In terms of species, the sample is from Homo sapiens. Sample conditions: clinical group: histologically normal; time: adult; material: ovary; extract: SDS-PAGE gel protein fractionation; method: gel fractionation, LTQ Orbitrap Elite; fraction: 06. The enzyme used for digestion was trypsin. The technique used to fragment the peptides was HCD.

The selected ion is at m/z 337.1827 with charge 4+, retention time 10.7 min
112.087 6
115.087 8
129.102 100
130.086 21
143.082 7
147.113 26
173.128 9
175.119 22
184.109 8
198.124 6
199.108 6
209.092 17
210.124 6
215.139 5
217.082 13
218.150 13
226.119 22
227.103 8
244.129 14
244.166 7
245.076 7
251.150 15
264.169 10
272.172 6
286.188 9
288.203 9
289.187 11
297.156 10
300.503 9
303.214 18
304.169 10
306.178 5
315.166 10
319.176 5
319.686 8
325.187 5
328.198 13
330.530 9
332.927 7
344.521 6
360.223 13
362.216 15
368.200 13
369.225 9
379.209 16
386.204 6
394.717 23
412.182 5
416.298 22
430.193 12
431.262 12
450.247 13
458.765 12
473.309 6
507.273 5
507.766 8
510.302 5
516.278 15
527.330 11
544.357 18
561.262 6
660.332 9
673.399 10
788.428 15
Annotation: 112.09: imm R-NH3, 129.10: y1-H2O, 130.09: y1-NH3, 147.11: y1, 217.08: int(DE-CO), 226.12: b2-H2O, 227.10: b2-NH3, 244.13: b2, 245.08: int(DE), 264.17: y4-NH3++, 286.19: y2-NH3, 297.16: b3-H2O, 303.21: y2, 306.18: y7+++, 315.17: b3, 328.20: y5-H2O++, 332.93: precursor-NH3++++, 344.52: y8+++, 368.20: y9+++, 386.20: y6-NH3++, 394.72: y6++, 412.18: b4-H2O, 416.30: y3, 430.19: b4, 450.25: y7-NH3++, 458.77: y7++, 507.27: y8-H2O++, 507.77: y8-NH3++, 516.28: y8++, 527.33: y4-NH3, 544.36: y4, 673.40: y5, 788.43: y6
Best candidate: DKADKDEQIRK [confident]
Molecular formula: C55H96N18O21; Theoretical neutral mass: 1344.6997 Da; Precursor mass error: +1.4 ppm; Bond coverage: 9 of 10; Precursor neutral mass: 1344.702 Da; Order not fixed by the main ion series: D1-K2